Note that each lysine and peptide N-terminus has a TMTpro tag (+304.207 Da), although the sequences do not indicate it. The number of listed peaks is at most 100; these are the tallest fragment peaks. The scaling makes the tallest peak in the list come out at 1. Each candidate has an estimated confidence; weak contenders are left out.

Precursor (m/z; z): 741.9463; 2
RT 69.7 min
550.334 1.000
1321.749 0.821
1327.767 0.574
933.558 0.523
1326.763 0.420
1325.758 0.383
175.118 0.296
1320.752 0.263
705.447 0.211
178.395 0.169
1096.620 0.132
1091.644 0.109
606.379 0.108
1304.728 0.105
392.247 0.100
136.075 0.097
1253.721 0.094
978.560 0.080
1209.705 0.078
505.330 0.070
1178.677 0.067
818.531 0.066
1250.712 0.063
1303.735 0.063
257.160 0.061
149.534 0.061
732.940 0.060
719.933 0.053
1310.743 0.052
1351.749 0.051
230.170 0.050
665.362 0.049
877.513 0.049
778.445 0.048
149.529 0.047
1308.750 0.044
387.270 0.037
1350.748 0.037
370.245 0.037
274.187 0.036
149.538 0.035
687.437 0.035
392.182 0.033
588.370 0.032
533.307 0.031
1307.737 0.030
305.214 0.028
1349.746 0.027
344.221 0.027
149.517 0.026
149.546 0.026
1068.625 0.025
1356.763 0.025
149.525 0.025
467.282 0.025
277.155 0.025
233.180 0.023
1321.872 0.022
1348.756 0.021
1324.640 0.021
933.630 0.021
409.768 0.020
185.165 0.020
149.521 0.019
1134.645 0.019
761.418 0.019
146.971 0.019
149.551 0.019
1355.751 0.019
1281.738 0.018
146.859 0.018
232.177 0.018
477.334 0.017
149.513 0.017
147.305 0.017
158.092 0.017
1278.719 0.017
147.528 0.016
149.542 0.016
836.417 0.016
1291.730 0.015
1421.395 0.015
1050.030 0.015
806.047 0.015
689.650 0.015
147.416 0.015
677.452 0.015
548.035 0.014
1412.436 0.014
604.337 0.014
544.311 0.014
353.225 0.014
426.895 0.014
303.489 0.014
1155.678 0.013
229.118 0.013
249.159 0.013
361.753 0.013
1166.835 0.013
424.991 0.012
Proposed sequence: SLTVLDYLVR
Confidence: 0.99
Modifications: only the fixed ones | Chemical formula: C62[13C]7H116N14[15N]2O19 | Theoretical neutral mass: 1481.8778 Da | Precursor error: +0.2 ppm | Bond coverage: 9 of 9 | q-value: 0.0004 | Protein: Epsin-2 (ENT2, Q05785) | Protein positions: 76-85 | Species: Saccharomyces cerevisiae | Observed mass: 1481.878 Da
Labelled peaks: imm(Y) 136.075; y1-NH3 158.092; y1 175.118; internal-LD 229.118; internal-YL-CO 249.159; y2-NH3 257.160; y2 274.187; internal-YL 277.155; tag ion 305.214; y3-NH3 370.245; y3 387.270; internal-LDY 392.182; b1 392.247; a2 477.334; b2 505.330; y4-NH3 533.307; y4 550.334; b3-H2O 588.370; b3 606.379; y5 665.362; a4 677.452; b4-H2O 687.437; b4 705.447; parent-H2O^2 732.940; y6-NH3 761.418; y6 778.445; b5 818.531; y7 877.513; b6 933.558; y8 978.560; a7 1068.625; y9 1091.644; b7 1096.620; b8 1209.705

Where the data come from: The analysed material came from Saccharomyces cerevisiae. Cells harvested by centrifugation, rinsed with 20% TCA, digested, TMT-labelled and multiplexed; proteome and phosphopeptide-enriched fractions analysed on Orbitrap Fusion Lumos and Orbitrap Eclipse. Sample conditions: strain: W303; material: cells; genotype: wild type; medium: YEPD (yeast extract, peptone, glucose); method: TMT isobaric labelling. Enzymatic digestion was performed using trypsin. The data were collected using HCD fragmentation.